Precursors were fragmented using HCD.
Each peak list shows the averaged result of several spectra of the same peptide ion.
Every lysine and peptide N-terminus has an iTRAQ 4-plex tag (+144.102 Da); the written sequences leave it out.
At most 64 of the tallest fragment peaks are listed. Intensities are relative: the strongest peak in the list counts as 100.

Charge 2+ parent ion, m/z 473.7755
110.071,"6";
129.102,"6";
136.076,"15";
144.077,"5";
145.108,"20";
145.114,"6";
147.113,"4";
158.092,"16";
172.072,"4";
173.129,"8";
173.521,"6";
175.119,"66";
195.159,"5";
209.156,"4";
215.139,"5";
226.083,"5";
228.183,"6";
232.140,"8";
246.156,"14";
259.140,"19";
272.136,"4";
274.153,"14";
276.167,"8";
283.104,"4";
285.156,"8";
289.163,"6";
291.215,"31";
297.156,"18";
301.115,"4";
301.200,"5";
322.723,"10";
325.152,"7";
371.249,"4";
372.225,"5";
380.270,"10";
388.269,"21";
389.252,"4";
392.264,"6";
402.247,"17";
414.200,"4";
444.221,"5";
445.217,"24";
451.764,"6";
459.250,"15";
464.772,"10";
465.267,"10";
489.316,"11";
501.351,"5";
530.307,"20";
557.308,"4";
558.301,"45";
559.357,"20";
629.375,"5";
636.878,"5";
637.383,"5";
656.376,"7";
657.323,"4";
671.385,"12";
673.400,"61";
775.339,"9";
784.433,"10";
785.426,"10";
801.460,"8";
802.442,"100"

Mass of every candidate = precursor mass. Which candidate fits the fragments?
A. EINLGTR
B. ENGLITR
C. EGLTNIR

B, i.e. ENGLITR. Matched fragment ions of the b and y series: 5 for A, 9 for B and 4 for C.

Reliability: very strong
Peak annotations: y1 +R (175.12) | y2 +T (276.17) | y3 +I (389.25) | y5 +GL (559.36) | y6 +N (673.40) | b1 +E (274.15) | b3 +NG (445.22) | b4 +L (558.30) | b5 +I (671.39) | y1-NH3 (158.09) | y2-NH3 (259.14) | y3-NH3 (372.23) | y6-NH3 (656.38) | a1 (246.16) | a4 (530.31) | precursor-H2O++ (464.77) | precursor-NH3++ (465.27) | internal NG-CO (144.08) | internal NG (172.07) | internal IT (215.14) | internal NGL (285.16) | whole tag (145.11)